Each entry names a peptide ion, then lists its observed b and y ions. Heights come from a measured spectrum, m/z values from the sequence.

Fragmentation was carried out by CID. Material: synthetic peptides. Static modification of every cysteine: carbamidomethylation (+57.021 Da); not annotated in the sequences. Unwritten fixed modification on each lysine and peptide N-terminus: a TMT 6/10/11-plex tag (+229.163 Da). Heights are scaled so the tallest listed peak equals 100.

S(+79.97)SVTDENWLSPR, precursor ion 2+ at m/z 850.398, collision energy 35
272.172 : 10 "y2"
359.204 : 23 "y3"
386.709 : 20 "y6^2"
397.169 : 15 "b1"
472.288 : 17 "y4"
484.201 : 3 "b2"
508.743 : 2 "y8^2"
559.267 : 2 "y9^2"
583.269 : 14 "b3"
652.318 : 5 "y11^2"
658.367 : 16 "y5"
684.317 : 4 "b4"
772.410 : 42 "y6"
799.344 : 56 "b5"
901.453 : 100 "y7"
928.386 : 12 "b6"
1016.480 : 17 "y8"
1042.429 : 11 "b7"
1117.527 : 32 "y9"
1216.596 : 16 "y10"
1228.508 : 8 "b8"
1303.628 : 33 "y11"
1341.593 : 17 "b9"
1428.625 : 14 "b10"
1525.677 : 4 "b11"

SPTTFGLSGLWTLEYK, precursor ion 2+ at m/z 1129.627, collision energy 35
376.276 : 42 "y1"
515.303 : 16 "b3"
539.339 : 79 "y2"
616.350 : 32 "b4"
668.382 : 47 "y3"
763.419 : 21 "b5"
781.466 : 26 "y4"
820.440 : 84 "b6"
821.956 : 26 "y12^2"
882.513 : 84 "y5"
933.524 : 37 "b7"
971.530 : 47 "y15^2"
1020.556 : 47 "b8"
1068.593 : 89 "y6"
1077.578 : 32 "b9"
1181.677 : 11 "y7"
1190.662 : 47 "b10"
1238.698 : 100 "y8"
1325.730 : 89 "y9"
1376.741 : 37 "b11"
1438.814 : 21 "y10"
1477.789 : 16 "b12"
1495.836 : 53 "y11"
1590.873 : 11 "b13"
1642.904 : 37 "y12"
1719.916 : 32 "b14"
1743.952 : 11 "y13"
1845.000 : 5 "y14"
1882.979 : 16 "b15"
1942.052 : 26 "y15"

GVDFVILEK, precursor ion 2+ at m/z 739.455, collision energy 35
287.192 : 7 "b1"
376.276 : 27 "y1"
386.260 : 10 "b2"
415.781 : 1 "y5^2"
501.287 : 100 "b3"
505.318 : 23 "y2"
546.829 : 3 "y7^2"
596.363 : 5 "y8^2"
618.402 : 36 "y3"
648.355 : 33 "b4"
747.424 : 26 "b5"
830.555 : 16 "y5"
860.508 : 32 "b6"
973.592 : 20 "b7"
977.623 : 90 "y6"
1092.650 : 16 "y7"
1102.635 : 23 "b8"
1191.719 : 4 "y8"

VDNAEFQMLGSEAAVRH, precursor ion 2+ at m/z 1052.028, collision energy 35
329.239 : 3 "b1"
444.266 : 28 "b2"
553.320 : 8 "y5"
558.308 : 8 "b3"
629.346 : 10 "b4"
682.363 : 3 "y6"
758.388 : 31 "b5"
769.395 : 5 "y7"
826.417 : 21 "y8"
905.457 : 13 "b6"
939.501 : 8 "y9"
974.493 : 100 "b16^2"
1033.515 : 18 "b7"
1070.541 : 8 "y10"
1164.556 : 15 "b8"
1198.600 : 8 "y11"
1277.640 : 13 "b9"
1334.661 : 5 "b10"
1345.668 : 18 "y12"
1474.711 : 8 "y13"
1545.748 : 8 "y14"
1550.736 : 8 "b12"
1621.773 : 3 "b13"
1659.791 : 23 "y15"
1692.810 : 3 "b14"
1774.818 : 10 "y16"
1791.878 : 5 "b15"
1947.980 : 8 "b16"

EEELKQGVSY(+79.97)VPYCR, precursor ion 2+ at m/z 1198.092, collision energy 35
335.150 : 1 "y2"
359.213 : 6 "b1"
488.255 : 12 "b2"
498.213 : 3 "y3"
562.236 : 2 "y8^2"
595.266 : 100 "y4"
617.298 : 18 "b3"
686.398 : 2 "b8^2"
694.334 : 20 "y5"
730.382 : 19 "b4"
833.405 : 2 "y11^2"
851.429 : 2 "b10^2"
889.947 : 7 "y12^2"
900.963 : 9 "b11^2"
937.364 : 12 "y6"
949.489 : 5 "b12^2"
954.468 : 4 "y13^2"
1018.989 : 7 "y14^2"
1024.396 : 28 "y7"
1087.640 : 44 "b5"
1111.036 : 14 "b14^2"
1123.464 : 9 "y8"
1180.486 : 60 "y9"
1215.698 : 28 "b6"
1272.720 : 8 "b7"
1371.788 : 36 "b8"
1458.820 : 7 "b9"
1665.802 : 10 "y11"
1701.850 : 6 "b10"
1778.886 : 8 "y12"
1800.918 : 45 "b11"
1907.929 : 2 "y13"

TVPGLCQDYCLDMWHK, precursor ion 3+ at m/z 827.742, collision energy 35
257.171 : 12 "y2^2"
331.218 : 20 "b1"
350.211 : 8 "y3^2"
376.276 : 66 "y1"
415.731 : 17 "y4^2"
430.286 : 81 "b2"
473.244 : 15 "y5^2"
513.335 : 94 "y2"
527.339 : 6 "b3"
529.786 : 9 "y6^2"
584.361 : 15 "b4"
609.802 : 11 "y7^2"
691.333 : 62 "y8^2"
697.445 : 48 "b5"
699.414 : 62 "y3"
748.847 : 10 "y9^2"
812.876 : 10 "y10^2"
830.454 : 13 "y4"
857.475 : 22 "b6"
892.891 : 10 "y11^2"
945.481 : 49 "y5"
949.433 : 5 "y12^2"
977.944 : 5 "y13^2"
985.534 : 29 "b7"
1026.471 : 100 "y14^2"
1053.476 : 35 "b15^2"
1058.565 : 26 "y6"
1076.005 : 12 "y15^2"
1100.561 : 56 "b8"
1218.596 : 16 "y7"
1263.624 : 27 "b9"
1381.659 : 8 "y8"
1423.655 : 9 "b10"
1496.686 : 17 "y9"
1536.739 : 5 "b11"
1651.766 : 14 "b12"
1782.806 : 9 "b13"
1784.776 : 4 "y11"
1968.885 : 4 "b14"

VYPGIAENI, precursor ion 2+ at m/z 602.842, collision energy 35
246.145 : 25 "y2"
329.239 : 13 "b1"
375.187 : 9 "y3"
446.225 : 32 "y4"
492.302 : 75 "b2"
559.309 : 21 "y5"
589.355 : 4 "b3"
646.376 : 6 "b4"
713.383 : 40 "y7"
759.460 : 100 "b5"
830.497 : 47 "b6"
876.446 : 9 "y8"
959.540 : 66 "b7"
1073.583 : 9 "b8"

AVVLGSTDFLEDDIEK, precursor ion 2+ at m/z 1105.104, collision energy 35
376.276 : 26 "y1"
400.276 : 55 "b2"
499.344 : 75 "b3"
505.318 : 20 "y2"
612.428 : 56 "b4"
618.402 : 71 "y3"
619.329 : 15 "y8^2"
669.450 : 30 "b5"
733.429 : 70 "y4"
756.482 : 20 "b6"
848.456 : 33 "y5"
855.935 : 2 "y13^2"
857.529 : 8 "b7"
955.004 : 7 "y15^2"
972.556 : 100 "b8"
977.499 : 32 "y6"
1090.583 : 14 "y7"
1119.625 : 23 "b9"
1232.709 : 24 "b10"
1237.651 : 92 "y8"
1352.678 : 26 "y9"
1361.751 : 20 "b11"
1453.726 : 24 "y10"
1476.778 : 44 "b12"
1540.758 : 24 "y11"
1591.805 : 44 "b13"
1597.779 : 81 "y12"
1704.889 : 8 "b14"
1710.864 : 46 "y13"
1809.932 : 25 "y14"
1833.932 : 14 "b15"
1909.000 : 11 "y15"

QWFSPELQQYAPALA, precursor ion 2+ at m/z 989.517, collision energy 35
358.229 : 2 "b1"
371.229 : 33 "y4"
442.266 : 7 "y5"
544.308 : 5 "b2"
605.329 : 5 "y6"
691.377 : 18 "b3"
733.388 : 9 "y7"
778.409 : 23 "b4"
861.446 : 14 "y8"
875.461 : 7 "b5"
974.531 : 7 "y9"
1004.504 : 9 "b6"
1117.588 : 12 "b7"
1200.626 : 9 "y11"
1245.646 : 16 "b8"
1287.658 : 7 "y12"
1373.705 : 9 "b9"
1536.768 : 21 "b10"
1607.806 : 100 "b11"

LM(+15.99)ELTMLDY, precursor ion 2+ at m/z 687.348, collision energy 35
297.108 : 46 "y2"
410.192 : 29 "y3"
490.290 : 6 "b2"
541.233 : 34 "y4"
619.332 : 9 "b3"
642.280 : 31 "y5"
732.416 : 46 "b4"
833.464 : 71 "b5"
964.505 : 100 "b6"
1077.589 : 97 "b7"
1192.615 : 57 "b8"

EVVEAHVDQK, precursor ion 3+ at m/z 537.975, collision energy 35
359.213 : 2 "b1"
376.276 : 12 "y1"
428.248 : 15 "y5^2"
447.748 : 100 "b6^2"
458.281 : 2 "b2"
463.766 : 72 "y6^2"
497.282 : 45 "b7^2"
504.334 : 30 "y2"
554.795 : 29 "b8^2"
557.350 : 4 "b3"
618.825 : 7 "b9^2"
619.361 : 71 "y3"
627.356 : 2 "y9^2"
686.392 : 44 "b4"
718.430 : 34 "y4"
757.429 : 35 "b5"
894.488 : 3 "b6"

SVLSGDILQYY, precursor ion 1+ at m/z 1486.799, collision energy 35
416.271 : 1 "b2"
529.355 : 10 "b3"
616.387 : 8 "b4"
673.408 : 4 "b5"
788.435 : 91 "b6"
901.519 : 51 "b7"
1014.603 : 59 "b8"
1071.536 : 1 "y9"
1142.662 : 100 "b9"
1305.725 : 82 "b10"